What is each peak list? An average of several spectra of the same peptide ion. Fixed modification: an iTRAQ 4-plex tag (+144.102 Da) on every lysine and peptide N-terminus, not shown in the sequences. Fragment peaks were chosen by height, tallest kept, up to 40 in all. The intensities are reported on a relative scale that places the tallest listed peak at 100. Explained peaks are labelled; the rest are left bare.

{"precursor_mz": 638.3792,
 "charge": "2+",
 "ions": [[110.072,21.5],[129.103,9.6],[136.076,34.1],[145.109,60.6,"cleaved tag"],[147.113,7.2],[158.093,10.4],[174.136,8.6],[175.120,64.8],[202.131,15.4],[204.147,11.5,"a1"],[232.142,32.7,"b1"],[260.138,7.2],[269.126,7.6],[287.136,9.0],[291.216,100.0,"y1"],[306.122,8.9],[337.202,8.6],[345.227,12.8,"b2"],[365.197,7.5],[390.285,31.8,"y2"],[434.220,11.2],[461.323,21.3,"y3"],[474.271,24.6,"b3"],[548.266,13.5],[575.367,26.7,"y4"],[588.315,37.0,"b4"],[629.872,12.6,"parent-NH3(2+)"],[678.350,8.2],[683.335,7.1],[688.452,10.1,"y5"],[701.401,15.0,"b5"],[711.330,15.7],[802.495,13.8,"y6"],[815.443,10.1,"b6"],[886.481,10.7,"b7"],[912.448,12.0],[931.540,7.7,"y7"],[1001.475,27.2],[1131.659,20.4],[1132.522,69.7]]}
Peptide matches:
1. SLENINAVK, probability 0.99
Molecular formula: C50[13C]6H98N14[15N]2O17
Theoretical neutral mass: 1274.7438 Da
Bonds covered: 8 of 8
Residues the ladder does not order: none

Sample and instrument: Origin (species): Plasmodium falciparum. Dissociation method: HCD.